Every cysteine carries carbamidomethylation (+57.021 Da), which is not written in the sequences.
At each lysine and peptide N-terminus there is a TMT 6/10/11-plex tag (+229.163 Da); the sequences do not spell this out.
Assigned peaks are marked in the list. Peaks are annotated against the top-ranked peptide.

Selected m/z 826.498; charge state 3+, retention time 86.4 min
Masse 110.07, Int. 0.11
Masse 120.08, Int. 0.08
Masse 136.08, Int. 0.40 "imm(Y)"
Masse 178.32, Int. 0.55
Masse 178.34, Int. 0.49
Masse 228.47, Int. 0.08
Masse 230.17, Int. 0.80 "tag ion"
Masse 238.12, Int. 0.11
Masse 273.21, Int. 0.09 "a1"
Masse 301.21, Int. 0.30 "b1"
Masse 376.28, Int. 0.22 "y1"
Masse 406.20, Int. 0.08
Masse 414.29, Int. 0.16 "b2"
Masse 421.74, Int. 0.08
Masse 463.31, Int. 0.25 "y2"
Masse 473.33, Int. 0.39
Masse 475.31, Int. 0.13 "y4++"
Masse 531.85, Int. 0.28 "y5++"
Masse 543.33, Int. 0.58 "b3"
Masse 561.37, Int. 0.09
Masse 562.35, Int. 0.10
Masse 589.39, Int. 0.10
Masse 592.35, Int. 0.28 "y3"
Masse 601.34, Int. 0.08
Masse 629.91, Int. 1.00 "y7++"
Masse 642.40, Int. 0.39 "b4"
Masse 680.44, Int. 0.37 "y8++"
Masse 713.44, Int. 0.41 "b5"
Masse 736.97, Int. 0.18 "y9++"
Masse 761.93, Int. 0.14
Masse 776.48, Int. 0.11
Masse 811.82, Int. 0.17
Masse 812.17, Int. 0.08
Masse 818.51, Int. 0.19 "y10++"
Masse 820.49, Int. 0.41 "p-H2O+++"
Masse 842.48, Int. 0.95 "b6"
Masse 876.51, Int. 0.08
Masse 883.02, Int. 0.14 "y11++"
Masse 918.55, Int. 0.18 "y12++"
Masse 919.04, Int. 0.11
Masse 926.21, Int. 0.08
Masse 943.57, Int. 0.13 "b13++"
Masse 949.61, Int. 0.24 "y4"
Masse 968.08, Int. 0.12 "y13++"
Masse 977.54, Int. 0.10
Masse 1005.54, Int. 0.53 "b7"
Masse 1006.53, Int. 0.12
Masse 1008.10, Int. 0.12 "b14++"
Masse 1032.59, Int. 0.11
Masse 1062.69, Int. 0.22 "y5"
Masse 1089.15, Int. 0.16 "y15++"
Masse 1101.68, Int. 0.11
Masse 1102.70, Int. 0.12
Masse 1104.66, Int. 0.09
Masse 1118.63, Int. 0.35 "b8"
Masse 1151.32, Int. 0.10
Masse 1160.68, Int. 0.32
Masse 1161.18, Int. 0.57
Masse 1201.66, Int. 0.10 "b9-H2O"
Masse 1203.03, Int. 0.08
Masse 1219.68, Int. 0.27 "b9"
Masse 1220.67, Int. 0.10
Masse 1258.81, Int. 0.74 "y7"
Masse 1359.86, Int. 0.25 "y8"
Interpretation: ALEVAEYLTPVLKESK - 0.99
Modified residues: only the fixed ones
Chemical formula: C106[13C]12H196N21[15N]3O32
Calculated mass: 2476.4761 Da
Explained intensity: 69%
Cleavages seen: 14 of 15
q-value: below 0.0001
Source protein: Ubiquitin-like-conjugating enzyme ATG3 (ATG3, Q9NT62)
Protein positions: 12-27
Order not shown by the fragments: P10-V11

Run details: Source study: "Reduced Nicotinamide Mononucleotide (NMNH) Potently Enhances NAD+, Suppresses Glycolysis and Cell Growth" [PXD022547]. Sample from Homo sapiens. Conditions of this sample: material: cultured cells. The peptides come from proteins digested with trypsin. Fragmentation: HCD; instrument: Orbitrap Fusion Lumos.